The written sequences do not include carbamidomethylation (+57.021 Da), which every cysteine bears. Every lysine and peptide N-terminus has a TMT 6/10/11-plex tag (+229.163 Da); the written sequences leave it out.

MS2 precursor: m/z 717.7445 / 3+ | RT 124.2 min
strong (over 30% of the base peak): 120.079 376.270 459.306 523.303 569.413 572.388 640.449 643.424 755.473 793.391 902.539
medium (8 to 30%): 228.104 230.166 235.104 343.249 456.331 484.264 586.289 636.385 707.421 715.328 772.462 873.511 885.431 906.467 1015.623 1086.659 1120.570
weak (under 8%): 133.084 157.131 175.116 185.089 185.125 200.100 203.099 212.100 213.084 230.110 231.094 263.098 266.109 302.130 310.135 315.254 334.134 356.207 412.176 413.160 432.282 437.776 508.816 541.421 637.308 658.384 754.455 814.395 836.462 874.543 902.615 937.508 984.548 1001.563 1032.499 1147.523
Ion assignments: 376.270: y_1 +K; 523.303: y_2 +M(ox); 636.385: y_3 +L; 707.421: y_4 +A; 836.462: y_5 +E; 937.508: y_6 +T; 343.249: b_1 +I; 456.331: b_2 +L; 569.413: b_3 +L; 640.449: b_4 +A; 755.473: b_5 +N(deam); 902.539: b_6 +F; 1015.623: b_7 +L; 1086.659: b_8 +A; 459.306: y_2-CH4SO; 572.388: y_3-CH4SO; 643.424: y_4-CH4SO; 772.462: y_5-CH4SO; 873.511: y_6-CH4SO; 1001.563: y_7-CH4SO; 315.254: a_1; 541.421: a_3; 874.543: a_6; 157.131: int(LA-CO); 185.125: int(LA); 200.100: int(AQ); 203.099: int(TE-CO); 212.100: int(QT-H2O); 213.084: int(TE-H2O); 230.110: int(QT); 231.094: int(TE); 235.104: int(N(deam)F-CO); 263.098: int(N(deam)F); 302.130: int(TEA); 334.134: int(AN(deam)F); 120.079: Imm-F; 230.166: tag ion
Peptide call: ILLAN(deam)FLAQTEALM(ox)K (0.99)
Share of listed intensity explained: 79% | Bonds covered: 14 of 14 | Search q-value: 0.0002 | Observed mass: 2150.212 Da

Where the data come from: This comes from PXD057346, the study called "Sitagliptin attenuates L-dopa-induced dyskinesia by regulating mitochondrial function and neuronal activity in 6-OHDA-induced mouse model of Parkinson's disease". Sample organism: Mus musculus. Conditions of this sample: run type: fraction series; material: striatum; mixed conditions: vehicle + L-dopa and sitagliptin + L-dopa; fraction: fraction 05. The enzyme used for digestion was trypsin. Instrument = Orbitrap Exploris 240; fragmentation = HCD.